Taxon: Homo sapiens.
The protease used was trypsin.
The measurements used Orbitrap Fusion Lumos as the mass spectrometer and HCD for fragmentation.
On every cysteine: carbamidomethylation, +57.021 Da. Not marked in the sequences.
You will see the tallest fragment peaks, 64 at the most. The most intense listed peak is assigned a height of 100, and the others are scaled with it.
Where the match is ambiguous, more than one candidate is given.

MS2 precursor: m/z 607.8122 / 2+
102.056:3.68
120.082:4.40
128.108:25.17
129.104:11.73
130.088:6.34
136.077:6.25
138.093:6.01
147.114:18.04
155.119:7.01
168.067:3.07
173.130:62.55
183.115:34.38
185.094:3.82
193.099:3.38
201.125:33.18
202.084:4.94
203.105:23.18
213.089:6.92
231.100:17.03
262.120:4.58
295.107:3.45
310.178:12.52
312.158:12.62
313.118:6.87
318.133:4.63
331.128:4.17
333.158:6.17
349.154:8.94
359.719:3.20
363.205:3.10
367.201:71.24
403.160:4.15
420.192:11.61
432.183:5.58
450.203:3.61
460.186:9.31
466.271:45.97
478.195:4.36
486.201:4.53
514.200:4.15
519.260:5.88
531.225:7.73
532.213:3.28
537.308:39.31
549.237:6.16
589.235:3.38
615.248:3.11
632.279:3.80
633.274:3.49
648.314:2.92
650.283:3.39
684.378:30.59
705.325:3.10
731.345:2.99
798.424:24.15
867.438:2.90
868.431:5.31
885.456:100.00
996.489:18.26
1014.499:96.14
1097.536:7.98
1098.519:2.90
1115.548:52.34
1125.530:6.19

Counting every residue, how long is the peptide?
Residue count: 11.

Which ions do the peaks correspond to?
147.114 y1
310.178 y2
367.201 y3
466.271 y4
537.308 y5
684.378 y6
798.424 y7
885.456 y8
1014.499 y9
1115.548 y10
201.125 b2
129.104 y1-H2O
130.088 y1-NH3
867.438 y8-H2O
868.431 y8-NH3
996.489 y9-H2O
1097.536 y10-H2O
1098.519 y10-NH3
183.115 b2-H2O
312.158 b3-H2O
731.345 b7-H2O
173.130 a2
202.084 int(SN)
203.105 int(TQ[+0.9840]-CO)
213.089 int(TQ[+0.9840]-H2O)
231.100 int(TQ[+0.9840])
262.120 int(NF)
313.118 int(Q[+0.9840]SN-H2O)
318.133 int(TQ[+0.9840]S)
331.128 int(Q[+0.9840]SN)
333.158 int(NFA)
349.154 int(SNF)
420.192 int(SNFA)
478.195 int(Q[+0.9840]SNF)
120.082 F immonium
136.077 Y immonium

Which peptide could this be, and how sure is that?
VTQ[+0.9840]SNFAVGYK, confident, 99%

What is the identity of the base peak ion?
The signal at m/z 885.456 corresponds to y8, namely the last 8 residues (SNFAVGYK), charge 1+.

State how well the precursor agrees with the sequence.
With a calculated m/z of 607.8062, the error comes to +9.8 ppm.